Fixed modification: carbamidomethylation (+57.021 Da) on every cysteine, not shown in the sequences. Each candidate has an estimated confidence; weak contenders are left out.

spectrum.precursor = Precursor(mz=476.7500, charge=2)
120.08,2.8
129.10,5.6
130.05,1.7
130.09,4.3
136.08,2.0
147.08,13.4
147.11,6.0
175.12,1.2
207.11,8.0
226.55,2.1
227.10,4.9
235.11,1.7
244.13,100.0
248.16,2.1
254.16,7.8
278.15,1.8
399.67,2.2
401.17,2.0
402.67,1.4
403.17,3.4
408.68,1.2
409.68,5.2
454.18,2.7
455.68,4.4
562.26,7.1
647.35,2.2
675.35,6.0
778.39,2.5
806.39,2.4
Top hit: RFEEIMK (fairly high, 90%)
Elemental formula: C42H69N11O12S; Calculated mass: 951.4848 Da; Precursor mass error: +0.7 ppm; Cleavages seen: 3 of 6; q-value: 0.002; Protein match: Ferritin (CBS1_03175, A0ABX5QQX2); Organism: Fervidobacterium changbaicum; Precursor neutral mass: 951.485 Da
Ion assignments: 562.26 b4, 147.11 y1, 675.35 b5, 129.10 y1-H2O, 130.09 y1-NH3, 120.08 imm(F), 778.39 a6, 806.39 b6, 647.35 a5, 278.15 y2

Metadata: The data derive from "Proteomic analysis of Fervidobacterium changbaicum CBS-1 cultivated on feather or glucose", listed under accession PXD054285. Sampled organism(s): Fervidobacterium changbaicum. The sample: strain: CBS-1; genome: CP026721. The enzyme used for digestion was trypsin. Instrument | Orbitrap Exploris 480.